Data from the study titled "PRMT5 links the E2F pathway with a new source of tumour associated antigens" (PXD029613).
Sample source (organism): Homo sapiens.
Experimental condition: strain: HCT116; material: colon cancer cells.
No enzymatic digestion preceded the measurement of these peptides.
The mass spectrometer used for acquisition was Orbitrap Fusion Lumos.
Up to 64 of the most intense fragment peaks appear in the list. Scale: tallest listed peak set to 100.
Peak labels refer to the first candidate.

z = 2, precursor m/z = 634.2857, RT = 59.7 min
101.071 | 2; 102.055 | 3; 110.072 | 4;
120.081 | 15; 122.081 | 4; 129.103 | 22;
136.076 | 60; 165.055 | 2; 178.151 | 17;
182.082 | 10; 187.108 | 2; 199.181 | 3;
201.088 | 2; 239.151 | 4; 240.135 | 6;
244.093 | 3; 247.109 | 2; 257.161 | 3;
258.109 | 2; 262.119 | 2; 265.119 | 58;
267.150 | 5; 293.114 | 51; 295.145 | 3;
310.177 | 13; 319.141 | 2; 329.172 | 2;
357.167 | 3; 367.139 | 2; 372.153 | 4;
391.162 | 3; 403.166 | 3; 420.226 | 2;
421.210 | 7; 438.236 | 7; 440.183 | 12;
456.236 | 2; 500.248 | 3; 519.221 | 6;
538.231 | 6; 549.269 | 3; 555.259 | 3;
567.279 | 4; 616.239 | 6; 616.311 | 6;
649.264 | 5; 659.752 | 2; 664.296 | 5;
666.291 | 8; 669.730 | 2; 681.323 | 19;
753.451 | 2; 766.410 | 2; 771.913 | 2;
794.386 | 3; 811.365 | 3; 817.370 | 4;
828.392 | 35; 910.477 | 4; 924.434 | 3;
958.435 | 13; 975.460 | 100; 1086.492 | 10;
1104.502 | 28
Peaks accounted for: 101.071 [imm(Q)]; 102.055 [imm(E)]; 120.081 [imm(F)]; 136.076 [imm(Y)]; 182.082 [y1+]; 244.093 [internal-NE]; 257.161 [internal-QK]; 258.109 [internal-EQ]; 262.119 [internal-FN]; 265.119 [a2+]; 267.150 [internal-FF-CO]; 293.114 [b2+]; 295.145 [internal-FF]; 310.177 [y2+]; 372.153 [internal-NEQ]; 391.162 [internal-FNE]; 420.226 [y3-H2O+]; 421.210 [y3-NH3+]; 438.236 [y3+]; 440.183 [b3+]; 500.248 [internal-NEQK]; 519.221 [internal-FNEQ]; 538.231 [internal-EFFN]; 549.269 [y4-H2O+]; 567.279 [y4+]; 664.296 [y5-NH3+]; 681.323 [y5+]; 811.365 [y6-NH3+]; 828.392 [y6+]; 958.435 [y7-NH3+]; 975.460 [y7+]; 1086.492 [b8+]; 1104.502 [y8+]
Putative peptide: YEFFNEQKY [firm, 99%]
Calculated monoisotopic mass: 1266.5557 Da | Precursor error: +0.9 ppm | Intensity explained: 79% | Protein match: Ras GTPase-activating protein 3 (RASA3, Q14644) | Residues: 542-550 | Taxon: Homo sapiens | Measured neutral mass: 1266.557 Da